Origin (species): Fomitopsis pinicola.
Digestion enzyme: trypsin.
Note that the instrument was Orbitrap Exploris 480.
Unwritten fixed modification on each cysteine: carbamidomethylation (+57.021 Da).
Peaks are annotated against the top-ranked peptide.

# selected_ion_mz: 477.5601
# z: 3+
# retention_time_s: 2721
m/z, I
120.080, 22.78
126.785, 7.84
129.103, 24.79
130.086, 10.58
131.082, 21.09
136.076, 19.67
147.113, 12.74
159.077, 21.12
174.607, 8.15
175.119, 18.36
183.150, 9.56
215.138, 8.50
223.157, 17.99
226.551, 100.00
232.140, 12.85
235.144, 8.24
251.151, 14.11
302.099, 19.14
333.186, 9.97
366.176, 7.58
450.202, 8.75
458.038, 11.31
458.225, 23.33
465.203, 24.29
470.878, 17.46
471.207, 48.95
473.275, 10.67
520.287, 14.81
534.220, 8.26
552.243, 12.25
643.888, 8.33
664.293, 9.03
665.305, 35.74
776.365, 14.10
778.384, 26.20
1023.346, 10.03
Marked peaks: 175.119 (y1) | 232.140 (y2) | 333.186 (y3) | 665.305 (y5) | 778.384 (y6) | 458.225 (y7^2) | 159.077 (b2) | 131.082 (a2) | 302.099 (internal GED) | 366.176 (internal DIH)
Rank 1: TGEDIHINW(diox)TGR (90%)
Modifications: dioxidation on W9
Molecular formula: C60H91N19O22
Theoretical neutral mass: 1429.6586 Da
Precursor mass error: -0.1 ppm
Share of listed intensity explained: 30%
Bonds covered: 7 of 11
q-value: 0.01
From protein: 6-phosphogluconate dehydrogenase, decarboxylating (FOMPIDRAFT_1021897, S8G1G7)
Observed mass: 1429.658 Da
Residues whose order the peaks leave open: T1-G2, E3-I5, N8-W9